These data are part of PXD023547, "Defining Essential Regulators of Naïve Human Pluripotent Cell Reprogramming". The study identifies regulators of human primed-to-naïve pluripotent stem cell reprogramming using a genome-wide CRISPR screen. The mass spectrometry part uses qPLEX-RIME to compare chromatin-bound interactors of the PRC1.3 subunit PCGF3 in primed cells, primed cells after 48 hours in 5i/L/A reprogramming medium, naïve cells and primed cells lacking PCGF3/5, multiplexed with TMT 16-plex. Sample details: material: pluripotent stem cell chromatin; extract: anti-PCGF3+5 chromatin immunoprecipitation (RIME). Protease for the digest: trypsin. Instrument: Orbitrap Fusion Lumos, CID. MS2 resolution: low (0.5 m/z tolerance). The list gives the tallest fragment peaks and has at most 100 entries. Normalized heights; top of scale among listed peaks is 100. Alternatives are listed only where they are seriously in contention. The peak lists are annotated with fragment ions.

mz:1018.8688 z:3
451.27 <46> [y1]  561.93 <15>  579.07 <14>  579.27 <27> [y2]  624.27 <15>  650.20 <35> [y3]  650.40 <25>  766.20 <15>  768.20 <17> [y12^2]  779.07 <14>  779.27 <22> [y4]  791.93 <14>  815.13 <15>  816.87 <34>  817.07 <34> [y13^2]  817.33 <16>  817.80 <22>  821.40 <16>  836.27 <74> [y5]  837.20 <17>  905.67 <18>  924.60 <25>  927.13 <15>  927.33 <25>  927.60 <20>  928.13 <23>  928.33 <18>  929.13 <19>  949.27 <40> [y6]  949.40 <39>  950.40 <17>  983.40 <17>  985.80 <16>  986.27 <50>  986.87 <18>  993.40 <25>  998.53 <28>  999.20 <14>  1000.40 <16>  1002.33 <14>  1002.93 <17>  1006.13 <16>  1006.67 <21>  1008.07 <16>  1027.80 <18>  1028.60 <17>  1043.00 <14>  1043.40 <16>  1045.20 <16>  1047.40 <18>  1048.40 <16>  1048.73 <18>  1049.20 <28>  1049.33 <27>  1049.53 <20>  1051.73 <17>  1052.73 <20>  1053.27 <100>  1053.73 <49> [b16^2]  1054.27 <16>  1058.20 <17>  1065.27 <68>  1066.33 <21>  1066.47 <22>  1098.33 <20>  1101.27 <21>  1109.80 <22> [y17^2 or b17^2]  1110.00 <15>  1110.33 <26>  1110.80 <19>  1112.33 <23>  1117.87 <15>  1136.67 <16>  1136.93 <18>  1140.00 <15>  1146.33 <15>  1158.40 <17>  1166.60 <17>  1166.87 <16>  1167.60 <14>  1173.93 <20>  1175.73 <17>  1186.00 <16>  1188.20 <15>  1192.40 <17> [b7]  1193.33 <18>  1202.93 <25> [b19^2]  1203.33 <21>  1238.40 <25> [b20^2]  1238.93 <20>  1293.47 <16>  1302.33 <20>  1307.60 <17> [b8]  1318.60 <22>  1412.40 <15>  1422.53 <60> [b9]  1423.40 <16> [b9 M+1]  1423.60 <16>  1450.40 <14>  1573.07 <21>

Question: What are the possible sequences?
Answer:
* (tmtpro)-GFIQSLK(glut)DDPSQSANVLGEAQK(tmtpro) - 90%

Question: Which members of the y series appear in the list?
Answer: y1, y2, y3, y4, y5, y6, y12 and y13.

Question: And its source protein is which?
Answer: Immunoglobulin G-binding protein A (spa, P38507, Staphylococcus aureus), residues 63 to 84.

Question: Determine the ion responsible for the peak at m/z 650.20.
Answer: The peak at m/z 650.20 is assigned to y3, which represents the last 3 residues (AQK), charge 1+.

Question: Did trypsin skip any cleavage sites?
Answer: Count: 0.